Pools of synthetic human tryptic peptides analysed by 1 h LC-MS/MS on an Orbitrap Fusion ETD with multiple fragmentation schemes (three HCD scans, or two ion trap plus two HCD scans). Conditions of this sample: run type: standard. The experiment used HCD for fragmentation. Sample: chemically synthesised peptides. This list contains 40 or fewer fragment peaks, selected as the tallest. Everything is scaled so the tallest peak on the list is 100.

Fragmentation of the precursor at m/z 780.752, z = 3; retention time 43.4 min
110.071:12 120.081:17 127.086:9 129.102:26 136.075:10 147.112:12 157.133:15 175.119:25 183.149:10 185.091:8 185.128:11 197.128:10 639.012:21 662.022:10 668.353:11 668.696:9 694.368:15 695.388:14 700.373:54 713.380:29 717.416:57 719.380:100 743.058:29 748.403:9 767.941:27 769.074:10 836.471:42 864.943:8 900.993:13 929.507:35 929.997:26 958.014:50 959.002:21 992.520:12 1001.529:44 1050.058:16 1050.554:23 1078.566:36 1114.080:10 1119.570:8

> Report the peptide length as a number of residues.
A total of 22 residues.

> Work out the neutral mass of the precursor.
Multiplying (m/z − 1.00728) by 3 gives a neutral mass of 2339.234 Da.

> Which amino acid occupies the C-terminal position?
Arginine, written R.

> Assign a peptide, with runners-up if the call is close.
  LAGPSGGEHTPASLTRLPFLYR 99%

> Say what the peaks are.
m/z 110.071: imm(H)
m/z 120.081: imm(F)
m/z 136.075: imm(Y)
m/z 157.133: a2
m/z 175.119: y1
m/z 185.091: int. PS
m/z 185.128: b2
m/z 695.388: y5
m/z 700.373: y19+++
m/z 717.416: y12++
m/z 719.380: y20+++
m/z 743.058: y21+++
m/z 767.941: y13++
m/z 836.471: y14++
m/z 900.993: y15++
m/z 929.507: y16++
m/z 958.014: y17++
m/z 992.520: y18-H2O++
m/z 1001.529: y18++
m/z 1050.058: y19++
m/z 1050.554: y19++ 13C
m/z 1078.566: y20++
m/z 1114.080: y21++